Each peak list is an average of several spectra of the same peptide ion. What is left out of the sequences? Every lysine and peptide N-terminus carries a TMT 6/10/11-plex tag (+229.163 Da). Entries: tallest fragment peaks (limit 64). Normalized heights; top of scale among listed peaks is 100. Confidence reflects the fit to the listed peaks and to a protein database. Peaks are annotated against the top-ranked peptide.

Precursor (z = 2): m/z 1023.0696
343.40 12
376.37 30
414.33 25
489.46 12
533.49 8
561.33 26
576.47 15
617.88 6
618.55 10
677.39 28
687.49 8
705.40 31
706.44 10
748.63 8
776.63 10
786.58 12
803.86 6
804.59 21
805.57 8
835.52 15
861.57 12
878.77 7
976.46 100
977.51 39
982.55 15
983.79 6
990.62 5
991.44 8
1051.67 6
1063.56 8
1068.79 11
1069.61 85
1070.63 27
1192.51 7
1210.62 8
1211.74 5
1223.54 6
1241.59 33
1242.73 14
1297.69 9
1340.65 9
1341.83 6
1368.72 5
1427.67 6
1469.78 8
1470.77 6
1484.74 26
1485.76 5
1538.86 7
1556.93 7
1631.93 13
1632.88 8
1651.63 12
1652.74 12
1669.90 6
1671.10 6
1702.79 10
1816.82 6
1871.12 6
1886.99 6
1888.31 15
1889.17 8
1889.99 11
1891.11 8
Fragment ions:
- 343.40: b1+
- 376.37: y1+
- 414.33: b2+
- 489.46: y2+
- 533.49: a3+
- 561.33: b3+
- 576.47: y3+
- 618.55: b4+
- 677.39: y4+ or a5+
- 687.49: b5-H2O+
- 705.40: b5+
- 706.44: b5+ isotope
- 748.63: y5+
- 776.63: a6+
- 786.58: b6-H2O+
- 804.59: b6+
- 805.57: b6+ isotope
- 835.52: y6+
- 861.57: b7+
- 976.46: b8+
- 977.51: b8+ isotope
- 982.55: y7+
- 1051.67: y8-H2O+
- 1063.56: b9+
- 1069.61: y8+
- 1070.63: y8+ isotope
- 1192.51: b10-H2O+
- 1210.62: b10+
- 1211.74: b10+ isotope
- 1223.54: y10-H2O+
- 1241.59: y10+
- 1242.73: y10+ isotope
- 1297.69: b11+
- 1340.65: y11+
- 1341.83: y11+ isotope
- 1368.72: b12+
- 1427.67: y12+
- 1469.78: b13+
- 1470.77: b13+ isotope
- 1484.74: y13+
- 1485.76: y13+ isotope
- 1538.86: b14-H2O+
- 1556.93: b14+
- 1631.93: y14+
- 1632.88: y14+ isotope
- 1669.90: b15+
- 1702.79: y15+
Best match: LAFGSVGDSFSATSIK (high)
Intensity explained: 85% | Species: Zea mays | Order taken from the database: none

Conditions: Species of origin: Zea mays. Fragmentation = CID. The fragment scans are low resolution (about ±0.5 m/z).